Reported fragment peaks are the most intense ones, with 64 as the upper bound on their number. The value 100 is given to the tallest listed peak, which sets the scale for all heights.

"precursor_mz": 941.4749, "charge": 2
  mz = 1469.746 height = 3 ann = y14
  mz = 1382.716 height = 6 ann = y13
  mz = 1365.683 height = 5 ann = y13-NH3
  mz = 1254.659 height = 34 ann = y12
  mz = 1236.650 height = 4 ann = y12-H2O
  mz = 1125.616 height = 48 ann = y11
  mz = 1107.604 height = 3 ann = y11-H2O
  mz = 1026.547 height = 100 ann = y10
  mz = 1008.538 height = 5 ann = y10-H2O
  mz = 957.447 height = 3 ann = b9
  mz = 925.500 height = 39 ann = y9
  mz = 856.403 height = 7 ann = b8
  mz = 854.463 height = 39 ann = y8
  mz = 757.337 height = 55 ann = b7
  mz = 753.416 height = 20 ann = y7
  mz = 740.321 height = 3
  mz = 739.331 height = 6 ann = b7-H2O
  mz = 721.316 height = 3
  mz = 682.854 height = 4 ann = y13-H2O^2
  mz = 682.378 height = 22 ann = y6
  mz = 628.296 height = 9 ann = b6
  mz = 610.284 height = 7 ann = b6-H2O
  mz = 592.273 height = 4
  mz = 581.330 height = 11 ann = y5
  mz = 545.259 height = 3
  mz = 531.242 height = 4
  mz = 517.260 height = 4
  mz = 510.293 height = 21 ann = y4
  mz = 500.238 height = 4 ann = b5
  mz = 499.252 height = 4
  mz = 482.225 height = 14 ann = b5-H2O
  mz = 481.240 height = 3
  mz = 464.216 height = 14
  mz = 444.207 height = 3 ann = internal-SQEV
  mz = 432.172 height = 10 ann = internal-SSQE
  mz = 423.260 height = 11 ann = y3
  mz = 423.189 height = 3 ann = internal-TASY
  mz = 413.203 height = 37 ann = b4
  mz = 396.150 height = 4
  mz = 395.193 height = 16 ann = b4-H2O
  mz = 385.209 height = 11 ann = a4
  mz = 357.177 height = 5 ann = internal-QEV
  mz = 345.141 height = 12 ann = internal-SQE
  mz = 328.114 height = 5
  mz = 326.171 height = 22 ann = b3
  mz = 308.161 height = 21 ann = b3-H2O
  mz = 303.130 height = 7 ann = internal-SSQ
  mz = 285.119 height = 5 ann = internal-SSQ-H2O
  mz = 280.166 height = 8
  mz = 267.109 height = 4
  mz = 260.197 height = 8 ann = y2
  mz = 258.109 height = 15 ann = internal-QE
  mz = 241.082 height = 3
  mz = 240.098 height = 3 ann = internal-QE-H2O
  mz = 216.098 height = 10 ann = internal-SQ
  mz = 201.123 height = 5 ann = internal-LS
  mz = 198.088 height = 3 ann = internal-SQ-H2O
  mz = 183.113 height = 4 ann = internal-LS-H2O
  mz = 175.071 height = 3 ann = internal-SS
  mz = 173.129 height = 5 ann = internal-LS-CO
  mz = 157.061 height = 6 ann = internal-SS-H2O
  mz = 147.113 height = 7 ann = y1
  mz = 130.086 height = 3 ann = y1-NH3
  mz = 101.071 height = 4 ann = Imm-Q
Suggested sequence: (-17.03)-QTLSSQEVTATATASYLK
Estimated probability: 99%
Modifications: cyclisation to pyroglutamate on the N-terminus
Chemical formula: C81H132N20O31
Precursor error: -0.8 ppm
Bond coverage: 15 of 17
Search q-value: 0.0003
Protein match: Variant surface glycoprotein MITAT 1.2 (P26332)

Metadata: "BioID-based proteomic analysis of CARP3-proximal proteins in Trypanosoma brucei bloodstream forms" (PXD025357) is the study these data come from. The sample material stems from Trypanosoma brucei. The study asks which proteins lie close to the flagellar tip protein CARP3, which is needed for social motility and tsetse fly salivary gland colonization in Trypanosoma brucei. Recorded for this sample: material: cells; time: bloodstream form. The protein sample was treated with trypsin for digestion. Acquisition instrument: Q Exactive. Multiply charged fragments may be listed at their singly charged m/z, since the data were charge-deconvoluted.